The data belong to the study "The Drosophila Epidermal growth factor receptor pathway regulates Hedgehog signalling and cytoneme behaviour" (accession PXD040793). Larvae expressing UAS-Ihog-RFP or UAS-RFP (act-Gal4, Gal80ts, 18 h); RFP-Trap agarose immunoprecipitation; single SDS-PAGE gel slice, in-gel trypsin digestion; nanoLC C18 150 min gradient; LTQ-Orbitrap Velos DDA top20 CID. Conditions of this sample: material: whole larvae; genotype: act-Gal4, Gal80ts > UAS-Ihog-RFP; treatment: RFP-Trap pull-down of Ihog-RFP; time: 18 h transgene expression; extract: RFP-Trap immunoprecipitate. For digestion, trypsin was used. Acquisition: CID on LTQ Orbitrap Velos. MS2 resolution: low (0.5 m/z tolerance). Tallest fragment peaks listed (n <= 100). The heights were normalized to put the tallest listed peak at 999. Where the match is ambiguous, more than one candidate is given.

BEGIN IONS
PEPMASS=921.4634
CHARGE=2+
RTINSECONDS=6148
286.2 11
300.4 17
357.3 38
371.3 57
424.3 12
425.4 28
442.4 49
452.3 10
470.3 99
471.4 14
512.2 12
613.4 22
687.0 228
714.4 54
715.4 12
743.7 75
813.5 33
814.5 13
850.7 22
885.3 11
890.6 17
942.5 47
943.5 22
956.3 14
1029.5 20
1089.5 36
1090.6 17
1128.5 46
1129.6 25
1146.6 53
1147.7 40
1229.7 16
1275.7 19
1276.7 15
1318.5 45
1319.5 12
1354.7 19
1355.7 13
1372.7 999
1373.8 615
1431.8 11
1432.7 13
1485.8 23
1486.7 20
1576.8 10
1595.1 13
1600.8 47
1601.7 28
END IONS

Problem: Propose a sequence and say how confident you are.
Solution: {"AAVDIPEGFEVTTTYTK": "99%"}

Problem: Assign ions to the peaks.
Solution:
- 1372.7: y12
- 1373.8: y12 iso1
- 687.0: y12 2+
- 470.3: b5
- 743.7: y13 2+
- 714.4: y6
- 1146.6: y10
- 442.4: a5
- 942.5: y8
- 1600.8: y14
- 1147.7: y10 iso1
- 357.3: b4
- 1089.5: y9
- 813.5: y7
- 1601.7: y14 iso1
- 1485.8: y13
- 850.7: y15 2+
- 943.5: y8 iso1
- 613.4: y5
- 1029.5: b10
- 1486.7: y13 iso1
- 1354.7: y12-H2O
- 1090.6: y9 iso1
- 1229.7: b12
- 471.4: b5 iso1
- 814.5: y7 iso1
- 715.4: y6 iso1
- 1431.8: b14
- 1576.8: b15-H2O

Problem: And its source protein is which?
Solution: RE62495p (SmydA-9, Q8SYH2), residues 239 to 255.

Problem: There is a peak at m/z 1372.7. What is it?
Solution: m/z 1372.7: y12, the last 12 residues (PEGFEVTTTYTK), charge 1+.